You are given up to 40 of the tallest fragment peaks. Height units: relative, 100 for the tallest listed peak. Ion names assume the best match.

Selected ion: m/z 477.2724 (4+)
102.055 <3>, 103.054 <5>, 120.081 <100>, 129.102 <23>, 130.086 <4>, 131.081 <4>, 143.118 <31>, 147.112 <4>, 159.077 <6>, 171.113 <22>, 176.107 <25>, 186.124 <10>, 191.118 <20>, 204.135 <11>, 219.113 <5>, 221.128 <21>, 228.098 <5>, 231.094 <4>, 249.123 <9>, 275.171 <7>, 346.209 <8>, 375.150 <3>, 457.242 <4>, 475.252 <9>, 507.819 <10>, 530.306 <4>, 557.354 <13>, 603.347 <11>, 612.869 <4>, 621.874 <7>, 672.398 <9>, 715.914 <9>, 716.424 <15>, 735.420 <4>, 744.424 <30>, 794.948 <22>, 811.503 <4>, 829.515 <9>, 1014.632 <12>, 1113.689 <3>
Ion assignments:
* 102.055 = E immonium
* 120.081 = F immonium
* 129.102 = y1-18
* 130.086 = y1-17
* 131.081 = int TG-28
* 143.118 = a2
* 147.112 = y1
* 159.077 = int TG
* 171.113 = b2
* 186.124 = y2-18
* 191.118 = int AF-28
* 204.135 = y2
* 219.113 = int AF
* 221.128 = int FT-28
* 249.123 = int FT
* 275.171 = y3
* 346.209 = y4
* 375.150 = int GSTE
* 457.242 = y5-18
* 475.252 = y5
* 507.819 = y10^2
* 530.306 = y16^3
* 557.354 = y11^2
* 603.347 = y6
* 612.869 = y12-18^2
* 621.874 = y12^2
* 672.398 = y13^2
* 715.914 = y14^2
* 716.424 = y7
* 735.420 = y15-18^2
* 744.424 = y15^2
* 794.948 = y16^2
* 811.503 = y8-18
* 829.515 = y8
* 1014.632 = y10
* 1113.689 = y11
Leading candidate: VAFTGSTEVGKLIKEAAGK
Certainty: 99%
Mods: none
Formula: C85H144N22O27
Monoisotopic mass: 1905.0571 Da
Mass error: +1.8 ppm
Intensity explained: 92%
Measured neutral mass: 1905.060 Da
Order not fixed by the main ion series: V1-A2, G10-K11

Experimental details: Origin (species): Homo sapiens. Protease used: trypsin. Fragmentation type: HCD.